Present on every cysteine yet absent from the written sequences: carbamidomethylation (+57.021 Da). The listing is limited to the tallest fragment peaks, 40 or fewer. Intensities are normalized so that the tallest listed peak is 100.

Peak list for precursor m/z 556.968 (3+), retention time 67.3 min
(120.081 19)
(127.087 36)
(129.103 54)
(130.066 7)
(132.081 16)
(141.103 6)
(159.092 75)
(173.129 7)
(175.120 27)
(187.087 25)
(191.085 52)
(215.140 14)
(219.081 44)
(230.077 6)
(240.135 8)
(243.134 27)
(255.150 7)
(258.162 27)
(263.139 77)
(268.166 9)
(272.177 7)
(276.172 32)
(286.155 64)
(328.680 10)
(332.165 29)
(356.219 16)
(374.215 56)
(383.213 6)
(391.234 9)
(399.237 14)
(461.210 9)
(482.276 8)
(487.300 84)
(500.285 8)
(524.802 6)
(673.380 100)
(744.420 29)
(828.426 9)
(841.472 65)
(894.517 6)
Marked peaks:
159.092 → W immonium
175.120 → y1
215.140 → int(LT)
230.077 → int(ND)
258.162 → a2
286.155 → b2
328.680 → y5-NH3++
374.215 → y3
399.237 → b3
482.276 → b4-H2O
487.300 → y4
500.285 → b4
673.380 → y5
744.420 → y6
828.426 → b7
841.472 → y7
Best match: VWLTVNDPAWLAQR (prob. 99%)
PTMs: none | Intensity explained: 54% | Protein's organism: Brucella abortus | Neutral mass: 1667.882 Da | Residues whose order the peaks leave open: V1-W2, V5-D7, A12-Q13

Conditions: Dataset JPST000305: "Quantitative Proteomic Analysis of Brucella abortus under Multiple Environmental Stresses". Origin (species): Brucella abortus. Sample details: strain: 104-M; material: cells. Proteolysis was carried out with trypsin. MS instrument: Q Exactive.